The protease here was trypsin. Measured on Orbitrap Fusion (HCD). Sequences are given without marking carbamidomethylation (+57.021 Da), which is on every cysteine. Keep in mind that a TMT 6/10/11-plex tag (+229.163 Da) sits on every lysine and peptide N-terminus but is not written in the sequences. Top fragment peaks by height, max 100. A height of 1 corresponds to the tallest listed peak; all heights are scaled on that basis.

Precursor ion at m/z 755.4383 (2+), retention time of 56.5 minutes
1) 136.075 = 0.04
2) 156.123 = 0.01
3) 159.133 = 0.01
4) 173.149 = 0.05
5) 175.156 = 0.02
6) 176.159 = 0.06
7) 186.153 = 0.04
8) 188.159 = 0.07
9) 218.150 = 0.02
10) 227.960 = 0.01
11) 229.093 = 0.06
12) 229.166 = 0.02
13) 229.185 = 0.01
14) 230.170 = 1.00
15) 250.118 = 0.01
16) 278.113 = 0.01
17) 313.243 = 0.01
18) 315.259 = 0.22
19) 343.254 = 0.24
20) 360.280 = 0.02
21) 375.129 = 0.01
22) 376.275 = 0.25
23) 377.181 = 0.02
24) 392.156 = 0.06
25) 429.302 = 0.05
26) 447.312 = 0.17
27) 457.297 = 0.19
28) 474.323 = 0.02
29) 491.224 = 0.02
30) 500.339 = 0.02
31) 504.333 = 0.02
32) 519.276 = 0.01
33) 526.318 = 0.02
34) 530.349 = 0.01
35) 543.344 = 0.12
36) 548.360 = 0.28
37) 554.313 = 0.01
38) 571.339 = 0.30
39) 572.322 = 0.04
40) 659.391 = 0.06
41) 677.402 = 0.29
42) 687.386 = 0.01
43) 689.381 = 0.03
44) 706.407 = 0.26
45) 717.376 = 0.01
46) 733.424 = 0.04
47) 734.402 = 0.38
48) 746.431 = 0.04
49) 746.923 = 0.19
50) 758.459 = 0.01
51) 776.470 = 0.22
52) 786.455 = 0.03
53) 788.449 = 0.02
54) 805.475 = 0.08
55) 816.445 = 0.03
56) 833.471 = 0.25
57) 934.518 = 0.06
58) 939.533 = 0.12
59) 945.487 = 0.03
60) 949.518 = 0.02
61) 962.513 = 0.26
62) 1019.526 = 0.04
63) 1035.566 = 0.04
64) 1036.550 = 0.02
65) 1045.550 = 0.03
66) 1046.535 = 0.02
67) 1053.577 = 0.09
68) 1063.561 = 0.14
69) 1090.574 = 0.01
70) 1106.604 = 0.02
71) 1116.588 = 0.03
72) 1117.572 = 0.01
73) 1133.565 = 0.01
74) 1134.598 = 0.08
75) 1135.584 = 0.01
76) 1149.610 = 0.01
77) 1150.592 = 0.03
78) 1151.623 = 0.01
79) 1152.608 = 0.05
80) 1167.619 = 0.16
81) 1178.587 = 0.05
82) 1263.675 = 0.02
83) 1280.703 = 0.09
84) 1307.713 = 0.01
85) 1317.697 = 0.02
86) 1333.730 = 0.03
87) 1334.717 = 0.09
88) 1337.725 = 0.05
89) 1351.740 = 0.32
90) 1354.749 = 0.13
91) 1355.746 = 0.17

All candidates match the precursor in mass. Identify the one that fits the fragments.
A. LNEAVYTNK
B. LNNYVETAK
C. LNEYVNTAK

Final answer: B, LNNYVETAK.

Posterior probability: 99%
Peak annotations:
* 376.275 = y1
* 447.312 = y2
* 548.360 = y3
* 677.402 = y4
* 776.470 = y5
* 939.533 = y6
* 1053.577 = y7
* 1167.619 = y8
* 343.254 = b1
* 457.297 = b2
* 571.339 = b3
* 734.402 = b4
* 833.471 = b5
* 962.513 = b6
* 1063.561 = b7
* 1134.598 = b8
* 530.349 = y3-H2O
* 659.391 = y4-H2O
* 758.459 = y5-H2O
* 1035.566 = y7-H2O
* 1036.550 = y7-NH3
* 1149.610 = y8-H2O
* 1150.592 = y8-NH3
* 554.313 = b3-NH3
* 717.376 = b4-NH3
* 816.445 = b5-NH3
* 945.487 = b6-NH3
* 1045.550 = b7-H2O
* 1046.535 = b7-NH3
* 1116.588 = b8-H2O
* 1117.572 = b8-NH3
* 315.259 = a1
* 429.302 = a2
* 543.344 = a3
* 706.407 = a4
* 805.475 = a5
* 934.518 = a6
* 1106.604 = a8
* 746.431 = precursor-H2O 2+
* 746.923 = precursor-NH3 2+
* 229.093 = int NN
* 250.118 = int NY-CO
* 278.113 = int NY
* 377.181 = int NYV
* 392.156 = int NNY
* 491.224 = int NNYV
* 136.075 = Y immonium
* 230.170 = intact tag